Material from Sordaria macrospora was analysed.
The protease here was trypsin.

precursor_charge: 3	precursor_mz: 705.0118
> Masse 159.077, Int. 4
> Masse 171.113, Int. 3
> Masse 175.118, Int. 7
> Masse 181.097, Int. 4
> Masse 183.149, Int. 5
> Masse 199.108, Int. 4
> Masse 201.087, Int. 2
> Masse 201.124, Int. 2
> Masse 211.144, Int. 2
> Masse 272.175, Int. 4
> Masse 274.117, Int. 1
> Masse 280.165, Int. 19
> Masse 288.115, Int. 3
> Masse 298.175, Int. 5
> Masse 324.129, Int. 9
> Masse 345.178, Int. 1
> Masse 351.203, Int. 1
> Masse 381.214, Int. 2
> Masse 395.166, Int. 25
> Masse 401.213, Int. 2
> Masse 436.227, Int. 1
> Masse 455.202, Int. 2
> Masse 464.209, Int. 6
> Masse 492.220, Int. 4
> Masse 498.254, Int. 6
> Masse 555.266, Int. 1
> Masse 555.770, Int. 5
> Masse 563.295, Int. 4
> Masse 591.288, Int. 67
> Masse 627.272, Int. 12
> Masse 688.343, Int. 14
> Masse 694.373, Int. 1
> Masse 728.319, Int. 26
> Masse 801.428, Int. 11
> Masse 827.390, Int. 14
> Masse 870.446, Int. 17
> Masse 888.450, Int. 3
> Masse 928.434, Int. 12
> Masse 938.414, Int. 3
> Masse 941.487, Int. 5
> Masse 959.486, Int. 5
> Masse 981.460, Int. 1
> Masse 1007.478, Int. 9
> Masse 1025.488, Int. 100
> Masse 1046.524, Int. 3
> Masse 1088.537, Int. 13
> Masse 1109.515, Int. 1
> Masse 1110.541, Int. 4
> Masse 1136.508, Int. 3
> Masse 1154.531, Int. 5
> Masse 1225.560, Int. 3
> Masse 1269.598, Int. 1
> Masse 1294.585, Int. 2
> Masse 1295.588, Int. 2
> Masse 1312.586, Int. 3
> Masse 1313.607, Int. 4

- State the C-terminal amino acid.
  Arginine (R)

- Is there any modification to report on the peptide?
  Yes, the peptide bears acetylation on the N-terminus.

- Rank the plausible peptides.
  [Acetyl]-GSHAPVPISAEPTVTYSSDR (0.99)

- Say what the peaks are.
  a(2) (159.077); int PT-CO (171.113); y(1) (175.118); int PT-H2O (181.097); int PI-CO (183.149); int PT (199.108); int AE (201.087); int IS (201.124); int PI (211.144); int PIS-H2O (280.165); int PIS (298.175); b(3) (324.129); b(4) (395.166); b(8)++ (401.213); y(4) (464.209); b(5) (492.220); int PISAE (498.254); a(6) (563.295); b(6) (591.288); y(5) (627.272); b(7) (688.343); y(6) (728.319); b(8) (801.428); y(7) (827.390); b(9)-H2O (870.446); b(9) (888.450); y(8) (928.434); b(10)-H2O (941.487); b(10) (959.486); y(9) (1025.488); b(11) (1088.537); y(10)-H2O (1136.508); y(10) (1154.531); y(11) (1225.560); y(12)-H2O (1294.585); y(12)-NH3 (1295.588); y(12) (1312.586)

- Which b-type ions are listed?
  b3, b4, b5, b6, b7, b8, b9, b10 and b11.